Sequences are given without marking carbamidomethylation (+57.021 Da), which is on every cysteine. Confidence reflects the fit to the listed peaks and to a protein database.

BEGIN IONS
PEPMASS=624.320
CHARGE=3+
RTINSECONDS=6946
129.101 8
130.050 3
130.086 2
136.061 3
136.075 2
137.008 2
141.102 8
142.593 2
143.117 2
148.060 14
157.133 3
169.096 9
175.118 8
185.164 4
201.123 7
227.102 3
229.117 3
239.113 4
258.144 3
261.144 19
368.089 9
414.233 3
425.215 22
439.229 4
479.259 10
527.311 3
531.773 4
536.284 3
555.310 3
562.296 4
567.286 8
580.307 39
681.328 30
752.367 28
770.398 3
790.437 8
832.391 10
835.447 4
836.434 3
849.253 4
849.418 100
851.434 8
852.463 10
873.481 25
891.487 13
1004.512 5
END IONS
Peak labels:
y1 +R 175.12
y3 +YT 439.23
y4 +Q 567.29
y5 +N 681.33
y6 +A 752.37
y7 +P 849.42
y7++ 425.22
b2 +DL 229.12
b4 +IH 479.26
b5 +T 580.31
b7 +PL 790.44
b8 +T 891.49
y7-NH3 832.39
b5-H2O 562.30
b8-H2O 873.48
b9-H2O 1004.51
a2 201.12
internal PA-CO 141.10
internal PA 169.10
internal HT 239.11
imm(Y) 136.08
Possible sequences:
1) DLIHTPLTMPANQYTR - high, 99%
Modifications: none
Calculated mass: 1869.9407 Da
Intensity explained: 74%
Observed mass: 1869.938 Da
Residues the ladder does not order: D1-L2, I3-H4, P6-L7, Y14-T15

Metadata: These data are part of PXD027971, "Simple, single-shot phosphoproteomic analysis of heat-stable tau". Species in the dataset: Macaca mulatta and Rattus norvegicus. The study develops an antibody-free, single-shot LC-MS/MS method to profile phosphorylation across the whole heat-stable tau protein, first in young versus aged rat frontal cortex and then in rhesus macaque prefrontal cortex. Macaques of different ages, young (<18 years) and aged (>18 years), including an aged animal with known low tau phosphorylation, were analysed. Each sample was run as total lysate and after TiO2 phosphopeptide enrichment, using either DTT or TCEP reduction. Peptides were produced with trypsin as the protease. Instrument | Q Exactive.